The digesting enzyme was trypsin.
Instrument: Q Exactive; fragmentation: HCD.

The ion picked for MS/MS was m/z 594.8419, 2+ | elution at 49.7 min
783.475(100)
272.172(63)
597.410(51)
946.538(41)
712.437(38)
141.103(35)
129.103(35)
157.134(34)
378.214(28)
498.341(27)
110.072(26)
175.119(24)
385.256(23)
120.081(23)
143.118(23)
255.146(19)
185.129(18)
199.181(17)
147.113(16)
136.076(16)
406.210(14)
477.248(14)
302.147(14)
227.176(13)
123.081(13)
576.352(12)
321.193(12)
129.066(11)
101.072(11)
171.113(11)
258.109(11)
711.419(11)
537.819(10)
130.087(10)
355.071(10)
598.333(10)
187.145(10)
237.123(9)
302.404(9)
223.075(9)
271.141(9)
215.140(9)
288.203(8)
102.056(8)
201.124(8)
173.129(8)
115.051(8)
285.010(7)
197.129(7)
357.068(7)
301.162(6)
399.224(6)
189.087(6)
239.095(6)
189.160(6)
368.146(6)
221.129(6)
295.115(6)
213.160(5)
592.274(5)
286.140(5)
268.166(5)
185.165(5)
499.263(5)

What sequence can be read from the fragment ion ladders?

The precursor at m/z 594.8419, charge 2+, has a neutral mass of 1187.669 Da.

y series, read from the C-terminus, beginning at water plus a proton (19.018):
y1 175.119: +156.101 = R
y2 272.172: +97.053 = P
y3 385.256: +113.084 = L/I
y4 498.341: +113.085 = L/I
y5 597.410: +99.069 = V
y6 712.437: +115.027 = D
y7 783.475: +71.038 = A
y8 946.538: +163.063 = Y
Delta (MH+ - last y): 242.14 = tentatively E + L/I, or K + N, order unknown

b ladder as read from the N-terminus, with a proton (1.007) as the base:
b? 406.210: +405.203 = a gap (residues unknown)
b? 477.248: +71.038 = A
b? 592.274: +115.026 = D

Reading, N- to C-terminus: [242.14]YADVLLPR (unresolved stretches are given as masses). I and L are not distinguished.

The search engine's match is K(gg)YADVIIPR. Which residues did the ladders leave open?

242.14: K(gg), 242.138 by calculation
Peptide mass: 1187.666 Da (calculated).

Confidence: 0.99
Ions assigned: imm(Y) (136.08); y1 (175.12); int VI-CO (185.17); int II-CO (199.18); int VI (213.16); int II (227.18); y2-NH3 (255.15); y2 (272.17); int ADV (286.14); a2 (378.21); y3 (385.26); int ADVI (399.22); b2 (406.21); b3 (477.25); y4 (498.34); b4 (592.27); y5 (597.41); y6 (712.44); y7 (783.48); y8 (946.54)